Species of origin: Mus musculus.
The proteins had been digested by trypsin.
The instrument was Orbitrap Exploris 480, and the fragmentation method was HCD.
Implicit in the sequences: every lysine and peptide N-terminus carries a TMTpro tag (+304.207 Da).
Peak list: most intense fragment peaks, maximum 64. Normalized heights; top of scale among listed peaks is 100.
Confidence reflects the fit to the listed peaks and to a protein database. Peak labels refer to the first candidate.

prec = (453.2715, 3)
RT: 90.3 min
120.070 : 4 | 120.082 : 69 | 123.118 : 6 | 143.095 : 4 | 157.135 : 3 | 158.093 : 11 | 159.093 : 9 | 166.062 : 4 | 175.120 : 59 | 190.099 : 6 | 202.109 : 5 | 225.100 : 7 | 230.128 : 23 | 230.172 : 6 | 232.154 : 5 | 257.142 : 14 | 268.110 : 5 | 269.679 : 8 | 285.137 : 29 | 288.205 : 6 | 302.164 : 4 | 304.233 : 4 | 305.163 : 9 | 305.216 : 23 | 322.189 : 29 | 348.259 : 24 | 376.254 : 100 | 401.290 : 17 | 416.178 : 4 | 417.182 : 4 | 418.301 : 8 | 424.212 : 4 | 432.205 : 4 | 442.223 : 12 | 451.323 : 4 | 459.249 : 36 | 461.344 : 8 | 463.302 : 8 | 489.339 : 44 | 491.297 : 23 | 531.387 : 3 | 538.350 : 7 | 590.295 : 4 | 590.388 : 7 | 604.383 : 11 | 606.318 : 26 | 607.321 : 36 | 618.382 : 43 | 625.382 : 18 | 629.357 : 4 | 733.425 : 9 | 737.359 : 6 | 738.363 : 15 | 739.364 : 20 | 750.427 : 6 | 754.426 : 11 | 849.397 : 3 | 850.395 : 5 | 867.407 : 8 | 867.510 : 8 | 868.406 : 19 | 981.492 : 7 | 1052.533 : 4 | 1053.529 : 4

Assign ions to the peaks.
158.093 y1-NH3+, 159.093 W immonium, 175.120 y1+, 269.679 y4++, 288.205 y2+, 305.216 intact tag, 401.290 y3+, 463.302 a1+, 491.297 b1+, 538.350 y4+, 604.383 b2+, 625.382 y5+, 733.425 b3+, 754.426 y6+, 867.510 y7+

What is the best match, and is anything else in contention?
WLESHLLR
Chance of being right: 99%

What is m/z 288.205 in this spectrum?
m/z 288.205 is labelled y2+, which refers to the last 2 residues (LR), charge 1+.

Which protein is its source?
Coiled-coil domain-containing protein 136 (Ccdc136, Q3TVA9), residues 266 to 273.

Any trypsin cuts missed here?
The peptide contains none.

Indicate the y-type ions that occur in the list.
y1, y2, y3, y4, y5, y6 and y7.